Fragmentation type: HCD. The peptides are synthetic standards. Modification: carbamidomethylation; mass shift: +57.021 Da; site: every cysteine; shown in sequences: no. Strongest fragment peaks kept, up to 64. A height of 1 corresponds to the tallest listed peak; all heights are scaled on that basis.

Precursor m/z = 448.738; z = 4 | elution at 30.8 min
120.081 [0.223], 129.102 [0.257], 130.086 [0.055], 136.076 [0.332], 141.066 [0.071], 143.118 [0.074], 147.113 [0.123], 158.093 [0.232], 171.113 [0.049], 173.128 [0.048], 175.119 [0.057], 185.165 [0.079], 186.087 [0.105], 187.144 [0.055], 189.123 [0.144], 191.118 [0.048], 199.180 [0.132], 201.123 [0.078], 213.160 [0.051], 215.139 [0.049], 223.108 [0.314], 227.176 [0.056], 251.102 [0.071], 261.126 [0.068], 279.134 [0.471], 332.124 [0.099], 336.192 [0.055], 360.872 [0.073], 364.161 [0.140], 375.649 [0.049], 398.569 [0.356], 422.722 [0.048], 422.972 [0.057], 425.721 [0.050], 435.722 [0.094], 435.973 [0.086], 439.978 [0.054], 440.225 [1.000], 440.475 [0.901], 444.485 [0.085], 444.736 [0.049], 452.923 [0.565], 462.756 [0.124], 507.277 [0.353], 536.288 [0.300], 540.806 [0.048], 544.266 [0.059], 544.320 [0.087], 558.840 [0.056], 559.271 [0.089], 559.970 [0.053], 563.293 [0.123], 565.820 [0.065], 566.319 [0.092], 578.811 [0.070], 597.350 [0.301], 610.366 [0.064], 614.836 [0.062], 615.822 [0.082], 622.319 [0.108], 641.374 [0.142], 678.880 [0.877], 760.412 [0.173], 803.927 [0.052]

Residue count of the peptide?
15 amino acid residues.

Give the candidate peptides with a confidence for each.
1. NASYYLRPWPPRGSK (99%)

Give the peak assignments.
129.102 is y1-H2O; 130.086 is y1-NH3; 136.076 is imm. Y; 147.113 is y1; 158.093 is a2; 186.087 is b2; 223.108 is int. SY-CO; 251.102 is int. SY; 360.872 is y9 3+; 398.569 is y10 3+; 444.485 is prec-NH3 4+; 444.736 is prec-NH3 4+ M+1; 452.923 is y11 3+; 462.756 is y8 2+; 507.277 is y12 3+; 536.288 is y13 3+; 540.806 is y9 2+; 544.320 is y5; 559.970 is y14 3+; 597.350 is y10 2+; 641.374 is y6; 678.880 is y11 2+; 760.412 is y12 2+; 803.927 is y13 2+

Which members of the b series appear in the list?
b2.